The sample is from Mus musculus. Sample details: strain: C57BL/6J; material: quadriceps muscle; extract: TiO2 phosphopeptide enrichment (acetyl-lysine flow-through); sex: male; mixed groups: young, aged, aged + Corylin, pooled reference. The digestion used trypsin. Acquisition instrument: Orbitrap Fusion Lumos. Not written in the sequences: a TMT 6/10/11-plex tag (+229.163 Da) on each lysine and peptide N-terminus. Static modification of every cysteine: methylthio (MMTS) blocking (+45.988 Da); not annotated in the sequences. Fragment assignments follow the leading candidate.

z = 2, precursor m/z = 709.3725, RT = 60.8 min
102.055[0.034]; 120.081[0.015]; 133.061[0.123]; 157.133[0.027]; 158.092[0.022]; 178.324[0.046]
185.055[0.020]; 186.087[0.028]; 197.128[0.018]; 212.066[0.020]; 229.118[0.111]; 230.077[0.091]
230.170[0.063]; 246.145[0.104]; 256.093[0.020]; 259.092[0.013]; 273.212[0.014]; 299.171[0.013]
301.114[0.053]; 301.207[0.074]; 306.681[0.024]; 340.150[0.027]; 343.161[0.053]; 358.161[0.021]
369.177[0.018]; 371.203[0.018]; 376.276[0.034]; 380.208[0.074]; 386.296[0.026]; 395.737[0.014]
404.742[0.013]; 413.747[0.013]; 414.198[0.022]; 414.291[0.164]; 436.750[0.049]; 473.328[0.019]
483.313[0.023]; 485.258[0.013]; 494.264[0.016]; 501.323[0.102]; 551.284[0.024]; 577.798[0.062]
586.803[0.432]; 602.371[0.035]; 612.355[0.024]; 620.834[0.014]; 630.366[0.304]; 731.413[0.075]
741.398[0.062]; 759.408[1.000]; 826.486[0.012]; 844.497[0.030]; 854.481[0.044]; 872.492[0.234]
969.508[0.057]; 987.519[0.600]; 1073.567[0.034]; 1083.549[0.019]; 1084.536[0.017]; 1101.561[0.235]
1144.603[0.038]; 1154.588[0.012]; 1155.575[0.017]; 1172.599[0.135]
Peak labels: 133.06 is y1, 246.15 is y2, 301.21 is b1, 414.29 is b2, 501.32 is b3, 630.37 is b4, 759.41 is b5, 872.49 is b6, 987.52 is b7, 1101.56 is b8, 1172.60 is b9, 229.12 is y2-NH3, 299.17 is y3-H2O, 414.20 is y4-NH3, 483.31 is b3-H2O, 612.36 is b4-H2O, 741.40 is b5-H2O, 854.48 is b6-H2O, 969.51 is b7-H2O, 1083.55 is b8-H2O, 1084.54 is b8-NH3, 1154.59 is b9-H2O, 1155.58 is b9-NH3, 273.21 is a1, 386.30 is a2, 473.33 is a3, 602.37 is a4, 731.41 is a5, 844.50 is a6, 1073.57 is a8, 1144.60 is a9, 158.09 is internal-NA-CO, 186.09 is internal-NA, 230.08 is internal-DN, 259.09 is internal-EE, 301.11 is internal-DNA, 340.15 is internal-ELD-H2O, 343.16 is internal-LDN, 358.16 is internal-ELD, 102.06 is immonium E, 230.17 is cleaved tag
Likeliest peptide: AISEELDNALN
P(correct): 99%
Formula: C57[13C]4H101N14[15N]O23
Calculated monoisotopic mass: 1416.7299 Da
Bonds covered: 10 of 10
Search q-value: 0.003
Neutral mass: 1416.730 Da
Cleavage: one end was not made by the enzyme